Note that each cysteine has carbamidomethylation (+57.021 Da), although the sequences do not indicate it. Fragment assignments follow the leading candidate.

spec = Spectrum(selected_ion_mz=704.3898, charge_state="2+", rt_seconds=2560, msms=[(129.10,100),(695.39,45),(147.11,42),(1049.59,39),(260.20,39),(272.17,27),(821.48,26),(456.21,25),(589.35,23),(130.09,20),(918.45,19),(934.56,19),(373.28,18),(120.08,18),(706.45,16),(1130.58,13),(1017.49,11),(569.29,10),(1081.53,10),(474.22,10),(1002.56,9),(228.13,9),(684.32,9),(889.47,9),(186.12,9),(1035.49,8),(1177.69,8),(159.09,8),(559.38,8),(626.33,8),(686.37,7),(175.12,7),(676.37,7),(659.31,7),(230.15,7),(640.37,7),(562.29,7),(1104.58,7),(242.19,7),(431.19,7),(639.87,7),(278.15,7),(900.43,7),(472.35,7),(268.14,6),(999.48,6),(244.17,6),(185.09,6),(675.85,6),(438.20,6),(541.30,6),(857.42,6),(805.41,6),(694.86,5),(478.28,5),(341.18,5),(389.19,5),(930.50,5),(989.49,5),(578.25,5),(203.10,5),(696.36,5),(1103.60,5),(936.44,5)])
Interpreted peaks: 147.11 = y1, 260.20 = y2, 373.28 = y3, 472.35 = y4, 559.38 = y5, 706.45 = y6, 821.48 = y7, 934.56 = y8, 1049.59 = y9, 1177.69 = y10, 589.35 = y10^2, 639.87 = y11^2, 474.22 = b4, 1035.49 = b9, 129.10 = y1-H2O, 130.09 = y1-NH3, 242.19 = y2-H2O, 341.18 = b3-H2O, 456.21 = b4-H2O, 569.29 = b5-H2O, 684.32 = b6-H2O, 1017.49 = b9-H2O, 203.10 = a2, 695.39 = precursor-H2O^2, 230.15 = internal TK, 120.08 = Imm-F, 640.37 = y11^2+i
Likeliest peptide: ETKDIDFSVILK
Posterior probability: 99%
Modified residues: none
Precursor error: -0.5 ppm
Backbone bonds with an ion: 11 of 11
Observed mass: 1406.765 Da

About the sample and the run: Experimental condition: run type: standard. Tandem mass spectra were obtained by HCD. Sample: chemically synthesised peptides.